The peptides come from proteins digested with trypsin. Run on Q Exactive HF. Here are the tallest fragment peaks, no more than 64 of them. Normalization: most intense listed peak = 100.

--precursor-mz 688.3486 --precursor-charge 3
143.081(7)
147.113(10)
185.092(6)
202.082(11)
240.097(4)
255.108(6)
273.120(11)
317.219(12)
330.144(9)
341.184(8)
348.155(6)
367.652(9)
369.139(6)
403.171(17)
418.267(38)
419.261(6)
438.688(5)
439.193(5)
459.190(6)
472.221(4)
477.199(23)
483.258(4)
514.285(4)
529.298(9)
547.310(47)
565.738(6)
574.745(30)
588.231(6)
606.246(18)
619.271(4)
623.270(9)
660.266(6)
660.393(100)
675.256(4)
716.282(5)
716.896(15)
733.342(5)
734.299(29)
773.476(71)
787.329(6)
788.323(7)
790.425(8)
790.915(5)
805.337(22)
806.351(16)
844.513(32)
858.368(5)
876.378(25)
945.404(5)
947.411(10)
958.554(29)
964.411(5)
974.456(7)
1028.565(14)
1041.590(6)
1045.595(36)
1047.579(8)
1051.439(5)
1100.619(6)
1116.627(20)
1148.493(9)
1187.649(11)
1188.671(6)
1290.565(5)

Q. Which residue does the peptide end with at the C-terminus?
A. K, lysine.

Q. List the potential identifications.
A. AAPSYEEQAASNALLETGIK
Assignment confidence: 99%

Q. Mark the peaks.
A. 143.081 b2 | 147.113 y1 | 185.092 int(PS) | 202.082 int(SN) | 255.108 int(ASN-H2O) | 273.120 int(ASN) | 317.219 y3 | 330.144 int(PSY-H2O) | 348.155 int(PSY) | 418.267 y4 | 472.221 b5-H2O | 477.199 int(PSYE) | 529.298 y5-H2O | 547.310 y5 | 619.271 b6 | 660.393 y6 | 734.299 int(PSYEEQ) | 773.476 y7 | 844.513 y8 | 858.368 b8-H2O | 876.378 b8 | 947.411 b9 | 958.554 y9 | 1028.565 y10-NH3 | 1045.595 y10 | 1116.627 y11 | 1187.649 y12 | 1290.565 b13

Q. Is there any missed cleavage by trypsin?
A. No, none.